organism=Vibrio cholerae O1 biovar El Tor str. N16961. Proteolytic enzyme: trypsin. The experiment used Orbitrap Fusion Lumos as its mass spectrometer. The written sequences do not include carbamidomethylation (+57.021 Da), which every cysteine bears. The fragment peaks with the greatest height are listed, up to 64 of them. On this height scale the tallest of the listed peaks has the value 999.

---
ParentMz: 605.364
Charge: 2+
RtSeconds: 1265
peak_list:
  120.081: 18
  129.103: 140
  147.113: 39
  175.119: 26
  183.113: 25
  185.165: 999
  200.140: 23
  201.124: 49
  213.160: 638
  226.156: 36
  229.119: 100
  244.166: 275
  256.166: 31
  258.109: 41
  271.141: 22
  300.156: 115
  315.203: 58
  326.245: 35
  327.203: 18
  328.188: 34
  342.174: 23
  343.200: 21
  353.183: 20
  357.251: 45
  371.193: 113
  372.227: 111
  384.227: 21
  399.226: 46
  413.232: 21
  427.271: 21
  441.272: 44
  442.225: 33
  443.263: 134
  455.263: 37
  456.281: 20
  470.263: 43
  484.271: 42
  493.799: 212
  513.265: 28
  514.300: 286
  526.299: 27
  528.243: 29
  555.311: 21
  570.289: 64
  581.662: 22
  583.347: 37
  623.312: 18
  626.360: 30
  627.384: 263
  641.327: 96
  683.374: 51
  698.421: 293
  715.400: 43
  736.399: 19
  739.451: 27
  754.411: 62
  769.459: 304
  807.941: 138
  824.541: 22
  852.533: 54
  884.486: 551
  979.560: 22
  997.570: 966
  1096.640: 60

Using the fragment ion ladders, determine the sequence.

Precursor: m/z 605.364; charge: 2+; neutral mass: 1208.713 Da.

The y series goes from the C-terminus, and its starting value is water plus a proton (19.018):
y1 147.113: +128.095 = K
y2 244.166: +97.053 = P
y3 315.203: +71.037 = A
y4 372.227: +57.024 = G
y5 443.263: +71.036 = A
y6 514.300: +71.037 = A
y7 627.384: +113.084 = L/I
y8 698.421: +71.037 = A
y9 769.459: +71.038 = A
y10 884.486: +115.027 = D
y11 997.570: +113.084 = L/I
y12 1096.640: +99.070 = V
MH+ - last y ion: 113.08 = L/I

b ions, from the N-terminus, starting at a proton (1.007):
b2 213.160: +212.153 = a gap, perhaps L/I + V
b3 326.245: +113.085 = L/I
b4 441.272: +115.027 = D
b6 583.347: +142.075 = possibly A + A

The matched peptide is LVLDAAIAAGAPK, calculated mass 1208.713 Da. The ladders do not distinguish L from I.

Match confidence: 99%
Explained peaks:
- 185.165: a2
- 997.570: y11
- 213.160: b2
- 884.486: y10
- 769.459: y9
- 698.421: y8
- 514.300: y6
- 244.166: y2
- 627.384: y7
- 129.103: y1-H2O
- 443.263: y5
- 300.156: internal LDA
- 371.193: internal LDAA
- 372.227: y4
- 229.119: internal LD
- 1096.640: y12
- 315.203: y3
- 201.124: internal LD-CO
- 399.226: internal VLDA
- 441.272: b4
- 258.109: internal DAA
- 147.113: y1
- 583.347: b6
- 226.156: y2-H2O
- 326.245: b3
- 328.188: internal VLD
- 256.166: internal AAI
- 271.141: internal AAGA
- 979.560: y11-H2O
- 327.203: internal AAIA